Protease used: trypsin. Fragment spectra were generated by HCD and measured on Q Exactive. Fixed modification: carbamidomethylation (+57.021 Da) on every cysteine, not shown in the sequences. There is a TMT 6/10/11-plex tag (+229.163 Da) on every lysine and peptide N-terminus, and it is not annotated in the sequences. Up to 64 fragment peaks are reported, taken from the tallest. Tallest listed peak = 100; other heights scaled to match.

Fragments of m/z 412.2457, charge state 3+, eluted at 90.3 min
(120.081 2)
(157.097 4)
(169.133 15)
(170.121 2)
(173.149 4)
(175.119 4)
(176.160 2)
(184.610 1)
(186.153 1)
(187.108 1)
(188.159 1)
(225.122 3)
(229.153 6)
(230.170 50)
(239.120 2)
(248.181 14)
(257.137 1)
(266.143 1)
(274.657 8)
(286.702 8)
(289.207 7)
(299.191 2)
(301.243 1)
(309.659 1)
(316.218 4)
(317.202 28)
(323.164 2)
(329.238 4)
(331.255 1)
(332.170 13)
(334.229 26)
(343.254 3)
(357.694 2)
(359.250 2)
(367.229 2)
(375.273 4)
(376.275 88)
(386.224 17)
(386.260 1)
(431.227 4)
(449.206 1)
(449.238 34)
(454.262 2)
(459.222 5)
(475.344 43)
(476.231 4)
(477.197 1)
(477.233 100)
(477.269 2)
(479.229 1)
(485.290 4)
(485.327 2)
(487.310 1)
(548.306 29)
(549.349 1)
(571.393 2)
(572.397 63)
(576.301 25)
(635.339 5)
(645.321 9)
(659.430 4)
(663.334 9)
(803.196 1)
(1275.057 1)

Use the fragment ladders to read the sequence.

Charge 3+ and m/z 412.2457 put the neutral mass of the precursor at 1233.715 Da.

Stepping through the y ions from the C-terminus, beginning from water plus a proton (19.018):
y1 376.275: +357.257 = K(+229.16)
y2 475.344: +99.069 = V
y3 572.397: +97.053 = P
y4 659.430: +87.033 = S
Interval from the last y ion to the full peptide (MH+): 575.29 = a mass that would fit C(+57.02) + W, after taking off the terminal +229.16

b-ion ladder, read starting at the N-terminus, from a single proton (1.007):
b1 317.202: +316.195 = S with the terminal +229.16
b2 477.233: +160.031 = C(+57.02)
b3 576.301: +99.068 = V
b4 663.334: +87.033 = S
From the last b ion to the whole peptide (MH+ - H2O): 553.38 = a stretch that the mass alone does not identify

So the match is SCVSPVK, and its mass works out to 1233.716 Da.

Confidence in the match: confident, 99%
Explained peaks: 376.275 (y1); 475.344 (y2); 572.397 (y3); 286.702 (y3++); 659.430 (y4); 317.202 (b1); 477.233 (b2); 576.301 (b3); 663.334 (b4); 359.250 (y1-NH3); 459.222 (b2-H2O); 645.321 (b4-H2O); 289.207 (a1); 449.238 (a2); 548.306 (a3); 635.339 (a4); 187.108 (int VS); 230.170 (intact tag)